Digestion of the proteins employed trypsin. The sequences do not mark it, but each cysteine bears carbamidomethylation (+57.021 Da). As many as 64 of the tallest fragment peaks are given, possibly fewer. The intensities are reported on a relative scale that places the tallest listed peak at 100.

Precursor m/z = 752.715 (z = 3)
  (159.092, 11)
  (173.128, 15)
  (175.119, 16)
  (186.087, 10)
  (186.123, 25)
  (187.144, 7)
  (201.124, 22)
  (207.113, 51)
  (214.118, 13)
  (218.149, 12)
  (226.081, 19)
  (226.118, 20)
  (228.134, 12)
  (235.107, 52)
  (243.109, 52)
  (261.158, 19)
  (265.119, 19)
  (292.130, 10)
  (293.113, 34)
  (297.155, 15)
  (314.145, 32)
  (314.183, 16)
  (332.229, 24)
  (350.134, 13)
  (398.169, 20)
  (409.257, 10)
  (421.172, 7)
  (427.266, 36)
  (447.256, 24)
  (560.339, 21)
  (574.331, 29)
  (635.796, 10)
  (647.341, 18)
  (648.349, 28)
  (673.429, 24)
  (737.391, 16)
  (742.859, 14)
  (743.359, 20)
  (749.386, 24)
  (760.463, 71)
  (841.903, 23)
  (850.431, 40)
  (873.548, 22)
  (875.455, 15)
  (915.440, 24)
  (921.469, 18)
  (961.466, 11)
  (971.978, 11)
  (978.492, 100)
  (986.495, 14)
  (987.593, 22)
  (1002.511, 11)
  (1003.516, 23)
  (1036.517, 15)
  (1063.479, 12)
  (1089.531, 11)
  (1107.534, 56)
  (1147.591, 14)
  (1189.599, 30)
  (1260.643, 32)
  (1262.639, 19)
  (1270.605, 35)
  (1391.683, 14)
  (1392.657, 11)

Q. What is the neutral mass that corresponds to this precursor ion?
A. 2255.123 Da, which is the difference m/z − 1.00728 multiplied by 3.

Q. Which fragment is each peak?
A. 332.229 [y3] | 447.256 [y4] | 560.339 [y5] | 673.429 [y6] | 760.463 [y7] | 873.548 [y8] | 987.593 [y9] | 1262.639 [y11] | 1391.683 [y12] | 841.903 [y14++] | 915.440 [y15++] | 971.978 [y16++] | 186.087 [b2] | 314.183 [b3] | 427.266 [b4] | 574.331 [b5] | 737.391 [b6] | 297.155 [b3-NH3] | 409.257 [b4-H2O] | 421.172 [int. YQE]

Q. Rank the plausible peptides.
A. ANKIFYQEDCNLSLLDGKK
Estimated probability: 0.99

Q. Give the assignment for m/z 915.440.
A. Assignment for m/z 915.440: y15++, i.e. the last 15 residues (FYQEDCNLSLLDGKK), charge 2+.

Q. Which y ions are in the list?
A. y3, y4, y5, y6, y7, y8, y9, y11, y12, y14, y15 and y16.